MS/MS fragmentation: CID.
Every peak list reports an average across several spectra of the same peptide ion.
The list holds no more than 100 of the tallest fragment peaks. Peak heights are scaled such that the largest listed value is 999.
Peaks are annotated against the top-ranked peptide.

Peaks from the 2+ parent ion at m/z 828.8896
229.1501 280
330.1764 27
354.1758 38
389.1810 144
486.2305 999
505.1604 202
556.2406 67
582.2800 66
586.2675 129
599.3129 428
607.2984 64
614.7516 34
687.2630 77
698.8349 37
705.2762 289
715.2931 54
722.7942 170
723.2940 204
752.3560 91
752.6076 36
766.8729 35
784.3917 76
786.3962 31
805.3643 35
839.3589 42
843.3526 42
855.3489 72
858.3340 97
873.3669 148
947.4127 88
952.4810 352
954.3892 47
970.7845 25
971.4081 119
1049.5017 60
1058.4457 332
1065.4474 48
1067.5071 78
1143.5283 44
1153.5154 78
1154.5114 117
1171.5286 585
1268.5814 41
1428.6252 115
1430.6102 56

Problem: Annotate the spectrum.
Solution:
y2+	229.1501
internal-PAGQ	354.1758
y3+	389.1810
y4+	486.2305
internal-QC[Carbamidomethyl]TD	505.1604
y5+	599.3129
b6-H2O+	687.2630
b6+	705.2762
y7+	784.3917
b8-H2O+	855.3489
b8+	873.3669
y9+	952.4810
y10-H2O+	1049.5017
b10+	1058.4457
y10+	1067.5071
a11+	1143.5283
b11-H2O+	1153.5154
b11-NH3+	1154.5114
b11+	1171.5286
b12+	1268.5814

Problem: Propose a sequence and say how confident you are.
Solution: TVQC[Carbamidomethyl]TDPAGQLPC[Carbamidomethyl]PL
Posterior probability: 99%